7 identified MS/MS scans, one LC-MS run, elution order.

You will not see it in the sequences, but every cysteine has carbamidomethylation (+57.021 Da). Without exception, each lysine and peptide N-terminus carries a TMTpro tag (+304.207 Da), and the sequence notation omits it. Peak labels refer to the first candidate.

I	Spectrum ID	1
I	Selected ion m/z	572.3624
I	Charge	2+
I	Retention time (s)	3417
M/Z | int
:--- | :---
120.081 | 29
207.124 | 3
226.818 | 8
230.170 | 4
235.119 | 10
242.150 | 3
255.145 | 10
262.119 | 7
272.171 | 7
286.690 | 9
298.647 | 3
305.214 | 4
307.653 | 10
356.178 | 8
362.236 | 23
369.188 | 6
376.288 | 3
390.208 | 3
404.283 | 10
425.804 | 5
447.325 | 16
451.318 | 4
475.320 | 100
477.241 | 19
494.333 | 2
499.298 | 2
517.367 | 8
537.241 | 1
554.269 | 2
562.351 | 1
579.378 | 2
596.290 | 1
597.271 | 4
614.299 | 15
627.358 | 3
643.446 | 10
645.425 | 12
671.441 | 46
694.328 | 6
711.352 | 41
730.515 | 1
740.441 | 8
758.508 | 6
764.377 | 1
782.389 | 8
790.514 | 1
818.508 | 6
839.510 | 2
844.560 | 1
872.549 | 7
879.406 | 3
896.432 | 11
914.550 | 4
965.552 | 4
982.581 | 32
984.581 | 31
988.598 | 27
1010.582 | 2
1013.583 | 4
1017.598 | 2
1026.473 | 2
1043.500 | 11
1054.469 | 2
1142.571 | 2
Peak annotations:
  272.171 y2
  499.298 y4
  627.358 y5
  740.441 y6
  404.283 b1
  517.367 b2
  645.425 b3
  758.508 b4
  872.549 b5
  255.145 y2-NH3
  369.188 y3-NH3
  376.288 a1
  730.515 a4
  844.560 a5
  305.214 cleaved tag
Top candidate: VIQLNPR
How sure: 0.90
PTMs: only the fixed ones
Precursor error: +0.5 ppm
Probable co-eluting peptide: GIPVFNAPHSNTR [z=3] - y3 390.208, b2 475.320, y4 477.241, y5 614.299, b4 671.441, y6 711.352, y7 782.389, b5 818.508, y8 896.432, y9 1043.500, y10 1142.571

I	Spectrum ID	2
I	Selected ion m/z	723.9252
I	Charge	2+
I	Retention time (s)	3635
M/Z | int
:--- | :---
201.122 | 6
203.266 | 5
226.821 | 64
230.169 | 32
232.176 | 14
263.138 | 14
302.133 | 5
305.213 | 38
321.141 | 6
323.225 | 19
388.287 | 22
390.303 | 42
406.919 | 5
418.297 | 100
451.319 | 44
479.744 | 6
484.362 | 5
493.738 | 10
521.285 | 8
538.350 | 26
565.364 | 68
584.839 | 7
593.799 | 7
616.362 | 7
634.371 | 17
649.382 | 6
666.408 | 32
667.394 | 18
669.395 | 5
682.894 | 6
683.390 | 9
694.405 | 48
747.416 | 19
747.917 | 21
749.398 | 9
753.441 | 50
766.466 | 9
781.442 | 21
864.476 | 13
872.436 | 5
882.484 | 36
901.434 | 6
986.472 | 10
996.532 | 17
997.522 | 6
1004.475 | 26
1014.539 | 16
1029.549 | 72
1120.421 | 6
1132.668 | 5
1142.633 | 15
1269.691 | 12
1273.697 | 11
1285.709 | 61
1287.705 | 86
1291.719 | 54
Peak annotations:
  451.319 y1
  666.408 y3
  753.441 y4
  1029.549 y6
  418.297 b1
  565.364 b2
  694.405 b3
  781.442 b4
  882.484 b5
  996.532 b6
  649.382 y3-NH3
  864.476 b5-H2O
  390.303 a1
  305.213 cleaved tag
Top candidate: IFESTNK
How sure: 0.99
PTMs: only the fixed ones
Precursor error: -1.2 ppm

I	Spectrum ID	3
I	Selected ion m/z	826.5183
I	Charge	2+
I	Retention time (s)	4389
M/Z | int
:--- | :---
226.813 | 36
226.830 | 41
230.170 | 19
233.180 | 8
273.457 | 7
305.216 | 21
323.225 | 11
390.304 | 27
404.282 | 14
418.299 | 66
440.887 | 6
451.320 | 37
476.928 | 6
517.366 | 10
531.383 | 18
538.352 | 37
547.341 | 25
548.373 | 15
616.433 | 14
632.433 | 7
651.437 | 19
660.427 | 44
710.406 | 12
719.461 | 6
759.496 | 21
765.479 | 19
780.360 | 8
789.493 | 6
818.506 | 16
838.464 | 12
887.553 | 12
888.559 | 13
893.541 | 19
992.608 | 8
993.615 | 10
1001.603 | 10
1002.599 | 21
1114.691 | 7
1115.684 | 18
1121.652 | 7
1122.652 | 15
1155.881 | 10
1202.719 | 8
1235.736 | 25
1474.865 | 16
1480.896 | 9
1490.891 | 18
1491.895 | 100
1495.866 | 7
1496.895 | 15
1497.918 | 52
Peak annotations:
  451.320 y1
  538.352 y2
  651.437 y3
  765.479 y4
  893.541 y5
  992.608 y6
  1121.652 y7
  418.299 b1
  531.383 b2
  660.427 b3
  759.496 b4
  887.553 b5
  1001.603 b6
  1114.691 b7
  390.304 a1
  632.433 a3
  305.216 cleaved tag
  993.615 y6 M+1
Top candidate: ILEVQNLSK
How sure: 0.99
PTMs: only the fixed ones
Precursor error: +3.3 ppm

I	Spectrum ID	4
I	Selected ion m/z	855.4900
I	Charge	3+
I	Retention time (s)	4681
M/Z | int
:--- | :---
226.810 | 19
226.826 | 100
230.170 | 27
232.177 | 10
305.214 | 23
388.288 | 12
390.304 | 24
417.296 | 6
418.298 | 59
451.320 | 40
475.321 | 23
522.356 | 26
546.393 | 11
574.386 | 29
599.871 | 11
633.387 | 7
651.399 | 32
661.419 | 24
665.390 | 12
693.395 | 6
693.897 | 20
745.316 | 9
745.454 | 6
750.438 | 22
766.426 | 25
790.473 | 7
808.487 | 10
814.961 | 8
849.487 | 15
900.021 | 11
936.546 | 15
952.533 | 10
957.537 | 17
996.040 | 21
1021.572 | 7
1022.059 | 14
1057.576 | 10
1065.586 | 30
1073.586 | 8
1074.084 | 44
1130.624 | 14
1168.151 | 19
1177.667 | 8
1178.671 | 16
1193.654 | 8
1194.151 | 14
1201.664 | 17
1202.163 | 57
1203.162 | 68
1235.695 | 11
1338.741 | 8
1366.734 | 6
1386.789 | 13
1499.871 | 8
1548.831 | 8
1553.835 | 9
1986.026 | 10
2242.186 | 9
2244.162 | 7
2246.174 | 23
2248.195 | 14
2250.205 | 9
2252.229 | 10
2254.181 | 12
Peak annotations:
  451.320 y1
  522.356 y2
  651.399 y3
  766.426 y4
  599.871 y5^2
  665.390 y6^2
  1386.789 y7
  693.897 y7^2
  1499.871 y8
  750.438 y8^2
  814.961 y9^2
  952.533 y11^2
  996.040 y12^2
  1074.084 y14^2
  418.298 b1
  475.321 b2
  574.386 b3
  661.419 b4
  808.487 b5
  936.546 b6
  1065.586 b7
  1178.671 b8
  1235.695 b9
  1366.734 b10
  900.021 b11^2
  957.537 b12^2
  1022.059 b13^2
  1057.576 b14^2
  633.387 y3-H2O
  790.473 b5-H2O
  390.304 a1
  546.393 a3
  1338.741 a10
  849.487 parent-H2O^3
  305.214 cleaved tag
Top candidate: IGVSFQELGMKDEAK
How sure: 0.99
PTMs: only the fixed ones
Precursor error: -0.8 ppm

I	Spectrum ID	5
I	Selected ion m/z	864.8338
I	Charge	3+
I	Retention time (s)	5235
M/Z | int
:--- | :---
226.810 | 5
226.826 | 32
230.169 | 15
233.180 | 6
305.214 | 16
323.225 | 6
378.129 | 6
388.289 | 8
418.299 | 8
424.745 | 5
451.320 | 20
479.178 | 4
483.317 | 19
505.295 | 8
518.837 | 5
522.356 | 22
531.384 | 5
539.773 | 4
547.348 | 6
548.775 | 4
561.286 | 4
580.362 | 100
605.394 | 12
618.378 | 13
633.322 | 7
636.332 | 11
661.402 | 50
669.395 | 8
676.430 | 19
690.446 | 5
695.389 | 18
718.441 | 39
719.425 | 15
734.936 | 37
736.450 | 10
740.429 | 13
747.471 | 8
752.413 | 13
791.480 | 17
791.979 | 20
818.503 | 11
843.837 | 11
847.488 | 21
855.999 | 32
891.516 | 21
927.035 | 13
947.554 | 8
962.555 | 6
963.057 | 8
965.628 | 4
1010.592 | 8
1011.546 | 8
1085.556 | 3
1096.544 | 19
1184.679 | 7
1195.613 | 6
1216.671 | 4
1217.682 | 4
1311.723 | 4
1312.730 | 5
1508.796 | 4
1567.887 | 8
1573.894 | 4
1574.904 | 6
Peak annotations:
  451.320 y1
  522.356 y2
  669.395 y3
  740.429 y4
  1011.546 y7
  418.299 b1
  965.628 b3
  483.317 b3^2
  518.837 b4^2
  547.348 b5^2
  661.402 b7^2
  734.936 b8^2
  791.480 b9^2
  855.999 b10^2
  891.516 b11^2
  927.035 b12^2
  962.555 b13^2
  605.394 y3-CH4SO
  676.430 y4-CH4SO
  747.471 y5-CH4SO
  818.503 y6-CH4SO
  947.554 y7-CH4SO
  847.488 b10-NH3^2
  305.214 cleaved tag
  791.979 b9^2 M+1
  963.057 b13^2 M+1
Top candidate: LKDAGLDFIEAAAM(+15.99)AK
How sure: 0.99
PTMs: oxidation on M14
Precursor error: -0.7 ppm

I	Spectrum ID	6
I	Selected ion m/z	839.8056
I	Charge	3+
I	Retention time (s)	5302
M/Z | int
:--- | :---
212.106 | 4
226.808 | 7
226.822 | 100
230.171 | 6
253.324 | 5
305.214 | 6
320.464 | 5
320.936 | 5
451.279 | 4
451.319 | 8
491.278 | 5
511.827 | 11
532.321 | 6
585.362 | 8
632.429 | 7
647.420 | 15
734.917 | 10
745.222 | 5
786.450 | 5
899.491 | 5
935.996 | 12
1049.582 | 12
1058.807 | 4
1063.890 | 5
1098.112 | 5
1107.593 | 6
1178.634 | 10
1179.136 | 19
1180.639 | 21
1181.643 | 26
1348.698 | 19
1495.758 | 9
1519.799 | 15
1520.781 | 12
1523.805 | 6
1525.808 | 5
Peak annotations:
  647.420 y5
  1049.582 y9
  1348.698 y12
  1495.758 y13
  491.278 b2
  511.827 b4^2
  585.362 b5^2
  734.917 b8^2
  935.996 b12^2
  305.214 cleaved tag
Top candidate: GEVKFPSDMVGDFVLLR
How sure: 0.90
PTMs: only the fixed ones
Precursor error: -0.3 ppm

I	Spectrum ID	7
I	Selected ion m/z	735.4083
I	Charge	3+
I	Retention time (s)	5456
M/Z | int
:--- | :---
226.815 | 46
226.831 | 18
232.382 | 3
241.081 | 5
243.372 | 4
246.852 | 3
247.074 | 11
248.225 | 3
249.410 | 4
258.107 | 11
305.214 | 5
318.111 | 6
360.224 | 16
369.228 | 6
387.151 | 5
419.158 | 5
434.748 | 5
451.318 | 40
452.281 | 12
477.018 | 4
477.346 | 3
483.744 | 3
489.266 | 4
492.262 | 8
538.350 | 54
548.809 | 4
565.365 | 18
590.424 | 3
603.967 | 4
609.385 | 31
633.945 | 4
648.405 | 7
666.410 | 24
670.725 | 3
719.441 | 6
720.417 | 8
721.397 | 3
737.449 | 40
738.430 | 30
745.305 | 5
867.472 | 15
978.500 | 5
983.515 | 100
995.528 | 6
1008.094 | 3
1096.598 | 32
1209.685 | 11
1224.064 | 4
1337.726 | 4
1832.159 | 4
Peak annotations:
  451.318 y1
  538.350 y2
  609.385 y3
  738.430 y4
  867.472 y5
  995.528 y6
  452.281 b1
  565.365 b2
  666.410 b3
  737.449 b4
  983.515 b6
  1096.598 b7
  1209.685 b8
  720.417 y4-H2O
  721.397 y4-NH3
  978.500 y6-NH3
  489.266 y6-H2O^2
  648.405 b3-H2O
  719.441 b4-H2O
  247.074 int(MD)
  258.107 int(QE)
  318.111 int(AMD)
  387.151 int(QEE)
  419.158 int(TAMD)
  305.214 cleaved tag
Top candidate: FITAMDLLQEEASK
How sure: 0.99
PTMs: only the fixed ones
Precursor error: -1.1 ppm

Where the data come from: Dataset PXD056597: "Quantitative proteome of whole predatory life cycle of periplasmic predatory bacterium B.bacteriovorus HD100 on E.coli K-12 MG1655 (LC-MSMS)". Source organism: Bdellovibrio bacteriovorus HD100. Conditions of this sample: strain: HD100 and K-12 MG1655; material: cell pellet; genotype: wild type; medium: Ca/HEPES buffer. Protease: trypsin. MS instrument: Orbitrap Fusion Lumos.